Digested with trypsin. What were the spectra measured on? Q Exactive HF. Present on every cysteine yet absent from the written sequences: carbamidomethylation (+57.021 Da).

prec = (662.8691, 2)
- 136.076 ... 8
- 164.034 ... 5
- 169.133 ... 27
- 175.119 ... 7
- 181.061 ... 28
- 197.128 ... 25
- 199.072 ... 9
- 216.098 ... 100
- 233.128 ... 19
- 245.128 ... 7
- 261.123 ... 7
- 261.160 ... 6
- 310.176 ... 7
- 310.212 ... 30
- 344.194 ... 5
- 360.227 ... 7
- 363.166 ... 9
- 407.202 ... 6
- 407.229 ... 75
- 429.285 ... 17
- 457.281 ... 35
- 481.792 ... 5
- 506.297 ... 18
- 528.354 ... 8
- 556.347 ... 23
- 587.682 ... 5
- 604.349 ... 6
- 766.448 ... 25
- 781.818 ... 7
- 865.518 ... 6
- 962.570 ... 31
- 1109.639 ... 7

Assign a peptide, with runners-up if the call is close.
SQFPVLFVPYK
Confidence: 99%
Lower-ranked matches: none close

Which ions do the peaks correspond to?
136.08 -> immonium Y, 169.13 -> int(PV-CO), 197.13 -> int(PV), 199.07 -> b(2)-NH3, 216.10 -> b(2), 233.13 -> int(PY-CO), 245.13 -> int(FP), 261.12 -> int(PY), 261.16 -> int(LF), 310.18 -> y(2), 310.21 -> int(PVL), 344.19 -> int(FPV), 360.23 -> int(VLF), 363.17 -> b(3), 407.23 -> y(3), 457.28 -> int(FPVL), 481.79 -> y(8)++, 506.30 -> y(4), 556.35 -> int(PVLFV), 766.45 -> y(6), 865.52 -> y(7), 962.57 -> y(8), 1109.64 -> y(9)

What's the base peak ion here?
m/z 216.098 is labelled b(2), which refers to the first 2 residues (SQ), charge 1+.

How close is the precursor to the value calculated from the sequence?
Compared with the calculated m/z (662.8686), the error amounts to +0.7 ppm.

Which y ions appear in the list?
y2, y3, y4, y6, y7, y8 and y9.

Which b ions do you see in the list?
b2 and b3.